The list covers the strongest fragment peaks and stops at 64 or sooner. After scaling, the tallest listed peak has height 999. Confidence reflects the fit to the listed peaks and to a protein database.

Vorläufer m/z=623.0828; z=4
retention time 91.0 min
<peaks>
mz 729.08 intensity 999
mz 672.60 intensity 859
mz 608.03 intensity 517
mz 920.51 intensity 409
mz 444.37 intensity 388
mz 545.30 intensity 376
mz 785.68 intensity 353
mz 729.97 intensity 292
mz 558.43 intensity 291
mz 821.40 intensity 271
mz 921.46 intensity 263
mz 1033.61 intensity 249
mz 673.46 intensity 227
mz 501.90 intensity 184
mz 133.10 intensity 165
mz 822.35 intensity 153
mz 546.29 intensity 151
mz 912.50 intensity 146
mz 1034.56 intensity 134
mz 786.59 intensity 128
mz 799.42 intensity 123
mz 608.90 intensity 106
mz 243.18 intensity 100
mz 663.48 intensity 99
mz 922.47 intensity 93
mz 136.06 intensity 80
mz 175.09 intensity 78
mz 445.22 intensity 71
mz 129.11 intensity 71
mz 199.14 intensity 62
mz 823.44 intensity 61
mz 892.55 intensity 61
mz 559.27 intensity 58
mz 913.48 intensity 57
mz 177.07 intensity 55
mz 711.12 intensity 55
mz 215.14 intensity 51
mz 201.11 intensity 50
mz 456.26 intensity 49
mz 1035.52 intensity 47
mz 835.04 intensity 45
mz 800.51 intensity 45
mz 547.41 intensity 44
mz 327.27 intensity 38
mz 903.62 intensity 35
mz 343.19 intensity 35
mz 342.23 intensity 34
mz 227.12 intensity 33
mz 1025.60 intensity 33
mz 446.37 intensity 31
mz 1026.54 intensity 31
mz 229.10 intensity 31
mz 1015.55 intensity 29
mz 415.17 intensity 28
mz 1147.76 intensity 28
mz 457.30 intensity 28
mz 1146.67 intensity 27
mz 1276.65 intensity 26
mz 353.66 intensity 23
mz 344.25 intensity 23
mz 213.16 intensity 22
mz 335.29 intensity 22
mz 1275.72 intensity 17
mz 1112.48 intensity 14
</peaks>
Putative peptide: KVVEYSDVILEVLDARDPLGCR, probability 0.99
Molecular formula: C109H181N29O35S
Error: +1.0 ppm
Explained intensity: 72%
From protein: Guanine nucleotide-binding protein-like 3-like protein (Gnl3l, Q6PGG6)
Protein positions: 123-144
Taxon: Mus musculus
Neutral mass: 2488.302 Da
Order not shown by the fragments: K1-V3, Y5-D7, A15-D17, P18-L19, G20-C21
Peak identities: 136.06 -> imm. Y, 175.09 -> y1+, 327.27 -> b3+, 335.29 -> y3+, 444.37 -> y8++, 456.26 -> b4+, 501.90 -> y9++, 545.30 -> y5+, 546.29 -> y5+ iso1, 558.43 -> y10++, 608.03 -> y11++, 663.48 -> y12-H2O++, 672.60 -> y12++, 729.08 -> y13++, 785.68 -> y14++, 799.42 -> y7-NH3+, 800.51 -> y7-NH3+ iso1, 821.40 -> b7+, 822.35 -> b7+ iso1, 835.04 -> y15++, 920.51 -> b8+, 921.46 -> b8+ iso1, 1015.55 -> b9-H2O+, 1033.61 -> b9+, 1034.56 -> b9+ iso1, 1146.67 -> b10+, 1275.72 -> b11+

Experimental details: The sample was prepared from Mus musculus. The protease here was trypsin. MS instrument: Orbitrap Fusion | fragmentation: HCD. Fragment m/z values are accurate only to about 0.5.